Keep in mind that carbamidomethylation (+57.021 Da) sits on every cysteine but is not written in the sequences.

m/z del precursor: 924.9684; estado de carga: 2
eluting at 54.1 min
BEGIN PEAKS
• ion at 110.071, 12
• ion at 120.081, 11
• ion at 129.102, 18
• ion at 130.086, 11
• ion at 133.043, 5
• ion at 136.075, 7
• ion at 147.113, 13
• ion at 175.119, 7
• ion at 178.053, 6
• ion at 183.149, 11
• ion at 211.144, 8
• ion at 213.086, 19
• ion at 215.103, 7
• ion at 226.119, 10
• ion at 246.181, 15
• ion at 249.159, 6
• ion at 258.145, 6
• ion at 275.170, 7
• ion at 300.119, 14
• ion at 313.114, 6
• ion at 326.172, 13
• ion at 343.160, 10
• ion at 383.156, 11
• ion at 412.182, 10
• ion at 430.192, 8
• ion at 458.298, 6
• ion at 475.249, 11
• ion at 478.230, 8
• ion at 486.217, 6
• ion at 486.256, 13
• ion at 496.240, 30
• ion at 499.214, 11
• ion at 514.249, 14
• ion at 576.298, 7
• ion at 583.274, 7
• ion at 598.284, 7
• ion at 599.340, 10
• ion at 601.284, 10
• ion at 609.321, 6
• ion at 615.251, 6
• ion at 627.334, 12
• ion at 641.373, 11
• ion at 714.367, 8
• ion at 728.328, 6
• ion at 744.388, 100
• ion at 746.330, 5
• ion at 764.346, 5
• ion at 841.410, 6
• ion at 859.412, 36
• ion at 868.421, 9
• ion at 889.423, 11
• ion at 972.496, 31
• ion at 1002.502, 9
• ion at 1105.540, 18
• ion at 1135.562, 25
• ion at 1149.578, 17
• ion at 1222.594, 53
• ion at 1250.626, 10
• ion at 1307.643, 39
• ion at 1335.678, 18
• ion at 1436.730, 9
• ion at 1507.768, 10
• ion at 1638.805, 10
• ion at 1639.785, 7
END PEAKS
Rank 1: LPDSTLSYLDPATNDVK
Certainty: very high, 99%
Elemental formula: C81H129N19O30 | Monoisotopic mass: 1847.9153 Da | Intensity explained: 68% | Measured neutral mass: 1847.922 Da | Order taken from the database: P11-A12, N14-D15
Peak assignments: 147.113 (y1 +K), 246.181 (y2 +V), 475.249 (y4 +ND), 576.298 (y5 +T), 744.388 (y7 +PA), 859.412 (y8 +D), 972.496 (y9 +L), 1135.562 (y10 +Y), 1222.594 (y11 +S), 1335.678 (y12 +L), 1436.730 (y13 +T), 868.421 (y16++ +PDS), 211.144 (b2 +LP), 326.172 (b3 +D), 514.249 (b5 +ST), 627.334 (b6 +L), 714.367 (b7 +S), 1105.540 (b10 +YLD), 129.102 (y1-H2O), 130.086 (y1-NH3), 841.410 (y8-H2O), 496.240 (b5-H2O), 609.321 (b6-H2O), 183.149 (a2), 486.256 (a5), 599.340 (a6), 213.086 (internal-PD), 215.103 (internal-DV), 300.119 (internal-PDS), 430.192 (internal-TNDV), 499.214 (internal-PATND), 598.284 (internal-PATNDV), 601.284 (internal-PDSTLS), 136.075 (immonium Y)

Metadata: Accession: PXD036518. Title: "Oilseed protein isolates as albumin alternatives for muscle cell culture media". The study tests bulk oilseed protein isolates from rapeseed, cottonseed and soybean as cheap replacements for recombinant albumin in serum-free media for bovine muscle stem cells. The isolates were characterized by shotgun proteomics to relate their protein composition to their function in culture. The proteins underwent trypsin digestion. Data were collected with HCD fragmentation on Orbitrap Exploris 480.